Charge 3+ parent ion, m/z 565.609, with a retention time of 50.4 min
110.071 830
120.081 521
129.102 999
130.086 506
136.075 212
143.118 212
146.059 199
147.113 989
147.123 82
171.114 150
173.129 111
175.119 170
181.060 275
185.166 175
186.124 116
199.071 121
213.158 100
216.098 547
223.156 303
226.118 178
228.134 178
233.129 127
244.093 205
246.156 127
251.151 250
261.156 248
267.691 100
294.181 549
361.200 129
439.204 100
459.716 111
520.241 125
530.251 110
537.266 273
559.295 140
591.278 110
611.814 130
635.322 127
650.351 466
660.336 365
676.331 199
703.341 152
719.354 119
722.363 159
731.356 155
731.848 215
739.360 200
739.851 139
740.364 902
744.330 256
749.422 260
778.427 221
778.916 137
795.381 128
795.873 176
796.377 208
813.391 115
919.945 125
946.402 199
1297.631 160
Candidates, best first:
1. SQQERDW(ox)VLNEFK, probability 90%
Mods: oxidation on W7; Molecular formula: C74H111N21O25; Intensity explained: 57%; Cleavages seen: 9 of 12; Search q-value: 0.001
Fragment assignments:
| m/z | ion |
|---|---|
| 120.081 | F immonium |
| 129.102 | y1-H2O |
| 130.086 | y1-NH3 |
| 147.113 | y1 |
| 185.166 | internal VL-CO |
| 199.071 | b2-NH3 |
| 213.158 | internal VL |
| 216.098 | b2 |
| 228.134 | internal LN |
| 244.093 | internal NE |
| 294.181 | y2 |
| 520.241 | y4-NH3 |
| 537.266 | y4 |
| 611.814 | y9^2 |
| 650.351 | y5 |
| 676.331 | y10^2 |
| 731.356 | y11-H2O^2 |
| 731.848 | y11-NH3^2 |
| 740.364 | y11^2 |
| 744.330 | b6 |
| 749.422 | y6 |
| 795.381 | y12-H2O^2 |
| 795.873 | y12-NH3^2 |
| 796.377 | y12-NH3^2 isotope |
| 946.402 | b7 |

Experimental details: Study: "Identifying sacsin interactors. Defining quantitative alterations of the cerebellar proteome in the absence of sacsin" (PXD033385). Organisms in this study: Homo sapiens and Mus musculus. Sample details: strain: C57BL/6; material: cerebellum; genotype: wild type; extract: whole tissue lysate (8 M urea); method: Orbitrap Exploris 480. Proteolysis: trypsin. Spectra were acquired by HCD fragmentation.